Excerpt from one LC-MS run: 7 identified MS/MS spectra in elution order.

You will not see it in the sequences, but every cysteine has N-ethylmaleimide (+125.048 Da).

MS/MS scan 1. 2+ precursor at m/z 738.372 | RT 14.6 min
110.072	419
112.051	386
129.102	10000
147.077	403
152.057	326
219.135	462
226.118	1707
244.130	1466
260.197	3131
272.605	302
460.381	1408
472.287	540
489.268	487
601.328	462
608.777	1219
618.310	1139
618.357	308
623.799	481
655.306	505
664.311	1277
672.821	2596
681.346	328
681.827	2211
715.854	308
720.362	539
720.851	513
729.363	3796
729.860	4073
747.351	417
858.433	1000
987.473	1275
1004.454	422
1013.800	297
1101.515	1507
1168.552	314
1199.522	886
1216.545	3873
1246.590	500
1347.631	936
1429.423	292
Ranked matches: {"KTK(gg)EQEENDKL": "near certain, 99%"}
Modified residues: a diglycine remnant of ubiquitin on K3; Formula: C60H102N18O25; Order not shown by the fragments: none
Fragment matches: int DK at 244.130, y2 at 260.197, b3 at 472.287, y4 at 489.268, b4 at 601.328, b9^2+ at 608.777, y5 at 618.310, y9^2+ at 623.799, b10-NH3^2+ at 664.311, b10^2+ at 672.821, prec-H2O^2+ at 729.363, prec-NH3^2+ at 729.860, y6 at 747.351, b6 at 858.433, b7 at 987.473, y8 at 1004.454, b8 at 1101.515, b9-NH3 at 1199.522, b9 at 1216.545, y9 at 1246.590, y10 at 1347.631

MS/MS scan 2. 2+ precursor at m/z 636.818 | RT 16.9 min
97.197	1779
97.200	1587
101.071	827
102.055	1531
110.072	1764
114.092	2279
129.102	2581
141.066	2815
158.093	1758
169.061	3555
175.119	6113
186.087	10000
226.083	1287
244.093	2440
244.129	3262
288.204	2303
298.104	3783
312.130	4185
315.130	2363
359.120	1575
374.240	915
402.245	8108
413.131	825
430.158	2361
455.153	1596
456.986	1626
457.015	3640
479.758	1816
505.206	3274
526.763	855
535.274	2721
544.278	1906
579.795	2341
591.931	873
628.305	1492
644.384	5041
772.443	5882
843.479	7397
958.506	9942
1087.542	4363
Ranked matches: {"ANEDAQK(gg)NIR": "near certain, 99%"}
Modified residues: a diglycine remnant of ubiquitin on K7; Formula: C50H85N19O20; Protein: Myosin-2 (myo-2, P12845); Order not shown by the fragments: A1-N2
Fragment matches: immonium Q at 101.071, immonium E at 102.055, a2 at 158.093, b2-NH3 at 169.061, y1 at 175.119, b2 at 186.087, int NE-H2O at 226.083, int NE at 244.093, y2 at 288.204, b3-NH3 at 298.104, b3 at 315.130, int NED at 359.120, y3 at 402.245, b4-NH3 at 413.131, b4 at 430.158, y7^2+ at 479.758, y8-H2O^2+ at 535.274, y8^2+ at 544.278, prec-NH3^2+ at 628.305, y4 at 644.384, y5 at 772.443, y6 at 843.479, y7 at 958.506, y8 at 1087.542

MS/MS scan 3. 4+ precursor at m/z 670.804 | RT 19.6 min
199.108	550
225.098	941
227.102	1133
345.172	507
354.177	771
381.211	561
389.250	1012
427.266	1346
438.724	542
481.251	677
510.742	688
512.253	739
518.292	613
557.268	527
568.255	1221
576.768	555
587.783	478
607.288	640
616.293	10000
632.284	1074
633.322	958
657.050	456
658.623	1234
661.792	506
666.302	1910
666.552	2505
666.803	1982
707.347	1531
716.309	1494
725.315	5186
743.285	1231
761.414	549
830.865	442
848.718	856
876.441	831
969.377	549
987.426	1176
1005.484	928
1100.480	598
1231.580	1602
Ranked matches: {"HSQKPEPSEDQADPEEDKDEK(gg)K": "near certain, 99%"}
Modified residues: a diglycine remnant of ubiquitin on K21; Formula: C109H170N32O47; Protein: Chromobox protein homolog hpl-2 (hpl-2, G5EDE2); Order not shown by the fragments: H1-S2, Q3-K4, P5-E6, P7-E9, A12-D13, P14-E15, K21-K22
Fragment matches: int PE-CO at 199.108, b2 at 225.098, int PE at 227.102, b6-H2O^2+ at 345.172, b6^2+ at 354.177, y5^2+ at 381.211, y2 at 389.250, y6^2+ at 438.724, b4 at 481.251, b9^2+ at 510.742, y3 at 518.292, b10^2+ at 568.255, y9-H2O^2+ at 607.288, y9^2+ at 616.293, b11^2+ at 632.284, y4 at 633.322, y16^3+ at 658.623, prec-H2O^4+ at 666.302, prec-NH3^4+ at 666.552, prec-NH3^4+ M+1 at 666.803, b6 at 707.347, b13-H2O^2+ at 716.309, b13^2+ at 725.315, y5 at 761.414, y13^2+ at 830.865, y6 at 876.441, y16^2+ at 987.426, y7 at 1005.484, y18^2+ at 1100.480, y9 at 1231.580

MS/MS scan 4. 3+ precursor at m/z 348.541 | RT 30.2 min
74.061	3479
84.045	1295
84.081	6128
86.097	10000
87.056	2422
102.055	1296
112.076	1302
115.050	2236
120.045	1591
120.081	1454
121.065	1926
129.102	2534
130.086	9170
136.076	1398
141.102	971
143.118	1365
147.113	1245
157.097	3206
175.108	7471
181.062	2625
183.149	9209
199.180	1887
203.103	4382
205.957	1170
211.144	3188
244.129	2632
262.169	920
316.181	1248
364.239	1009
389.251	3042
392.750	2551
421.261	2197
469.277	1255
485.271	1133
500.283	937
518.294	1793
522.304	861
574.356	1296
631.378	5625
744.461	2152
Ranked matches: {"TTPILEK(gg)K": "very likely, 95%"}
Modified residues: a diglycine remnant of ubiquitin on K7; Formula: C46H82N12O15; Protein: Nose resistant-to-fluoxetine protein N-terminal domain-containing protein (oac-14, Q19239); Order not shown by the fragments: none
Fragment matches: y1^2+ at 74.061, immonium E-H2O at 84.045, immonium K-NH3 at 84.081, immonium L/I at 86.097, immonium E at 102.055, y1-H2O at 129.102, y1-NH3 at 130.086, y1 at 147.113, a2 at 175.108, int PI-CO at 183.149, b2 at 203.103, int PI at 211.144, y2 at 389.251, y6^2+ at 421.261, int LEK(gg) at 485.271, y3-H2O at 500.283, y3 at 518.294, y4 at 631.378, y5 at 744.461

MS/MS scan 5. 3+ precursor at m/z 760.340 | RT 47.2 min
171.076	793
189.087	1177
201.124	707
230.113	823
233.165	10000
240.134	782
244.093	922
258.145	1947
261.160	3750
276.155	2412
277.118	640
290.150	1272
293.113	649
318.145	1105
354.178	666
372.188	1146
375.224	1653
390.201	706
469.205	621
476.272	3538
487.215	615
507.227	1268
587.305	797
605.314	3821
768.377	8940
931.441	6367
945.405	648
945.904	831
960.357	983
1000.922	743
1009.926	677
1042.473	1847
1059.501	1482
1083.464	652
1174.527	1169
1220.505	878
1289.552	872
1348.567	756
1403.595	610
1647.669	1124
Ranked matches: {"LFEK(gg)DENDDQYYETVEK": "near certain, 99%"}
Modified residues: a diglycine remnant of ubiquitin on K4; Formula: C99H143N23O39; Protein: DFDF domain-containing protein (edc-3, Q21740); Order not shown by the fragments: D5-E6, E16-K17
Fragment matches: int TV at 201.124, a2 at 233.165, int EN at 244.093, y2-H2O at 258.145, b2 at 261.160, y2 at 276.155, int FE at 277.118, int YE at 293.113, b3-H2O at 372.188, y3 at 375.224, b3 at 390.201, y4 at 476.272, b7-NH3^2+ at 487.215, y5-H2O at 587.305, y5 at 605.314, y6 at 768.377, y7 at 931.441, y14^2+ at 945.405, y14^2+ M+1 at 945.904, y15-H2O^2+ at 1000.922, y15^2+ at 1009.926, y8-NH3 at 1042.473, y8 at 1059.501, y16^2+ at 1083.464, y9 at 1174.527, b9 at 1220.505, y10 at 1289.552, b10 at 1348.567, y11 at 1403.595, y13 at 1647.669

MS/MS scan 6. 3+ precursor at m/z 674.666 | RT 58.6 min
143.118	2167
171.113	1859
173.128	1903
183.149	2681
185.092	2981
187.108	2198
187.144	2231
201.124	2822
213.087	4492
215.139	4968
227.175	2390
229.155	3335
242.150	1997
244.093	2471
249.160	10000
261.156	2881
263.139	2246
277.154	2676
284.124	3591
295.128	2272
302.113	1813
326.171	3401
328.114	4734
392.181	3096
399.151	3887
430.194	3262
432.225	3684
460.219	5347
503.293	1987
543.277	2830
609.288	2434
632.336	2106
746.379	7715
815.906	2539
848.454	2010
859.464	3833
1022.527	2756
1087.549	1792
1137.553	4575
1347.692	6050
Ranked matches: {"LYDPDAPIDYINEK(gg)NK": "near certain, 98%"}
Modified residues: a diglycine remnant of ubiquitin on K14; Formula: C90H136N22O31; Protein: Pre-mRNA-splicing factor syf-2 (syf-2, Q09385); Order not shown by the fragments: L1-Y2, P4-A6, P7-I8, N15-K16
Fragment matches: a2 at 249.160, y2 at 261.156, b2 at 277.154, int PDA at 284.124, int PID at 326.171, int DPD at 328.114, b3 at 392.181, int DPDA at 399.151, y3 at 503.293, int PDAPID at 609.288, y4 at 632.336, y5 at 746.379, y13^2+ at 815.906, y6 at 859.464, y7 at 1022.527, y8 at 1137.553, y10 at 1347.692

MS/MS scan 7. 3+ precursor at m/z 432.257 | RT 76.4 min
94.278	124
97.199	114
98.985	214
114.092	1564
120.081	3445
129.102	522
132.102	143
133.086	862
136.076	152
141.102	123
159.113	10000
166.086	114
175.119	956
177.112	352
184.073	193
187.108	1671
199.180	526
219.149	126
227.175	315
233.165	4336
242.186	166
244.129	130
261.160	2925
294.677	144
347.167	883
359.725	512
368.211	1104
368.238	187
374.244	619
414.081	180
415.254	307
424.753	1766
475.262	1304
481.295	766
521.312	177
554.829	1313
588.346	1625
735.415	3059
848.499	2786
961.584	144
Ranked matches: {"SVFIIFLKGDR": "near certain, 99%"}
Modified residues: none; Formula: C62H99N15O15; Protein: V-type proton ATPase 116 kDa subunit a 2 (vha-5, G5EEK9); Order not shown by the fragments: S1-V2, G9-D10
Fragment matches: immonium F at 120.081, a2 at 159.113, y1 at 175.119, b2 at 187.108, int II-CO at 199.180, int II at 227.175, int FI-CO at 233.165, int LK at 242.186, int FI at 261.160, y5^2+ at 294.677, y3 at 347.167, y6^2+ at 368.211, int FII at 374.244, y7^2+ at 424.753, y4 at 475.262, y8^2+ at 481.295, int FIIF at 521.312, y9^2+ at 554.829, y5 at 588.346, y6 at 735.415, y7 at 848.499, y8 at 961.584

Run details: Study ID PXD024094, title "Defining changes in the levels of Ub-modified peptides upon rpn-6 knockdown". In terms of species, the sample is from Caenorhabditis elegans. Sample details: material: whole worms; genotype: wild type; time: day 5 of adulthood; extract: diGly (K-ε-GG) peptide enrichment; treatment: rpn-6 RNAi. The protease here was trypsin. Spectra from Q Exactive HF, fragmentation method HCD.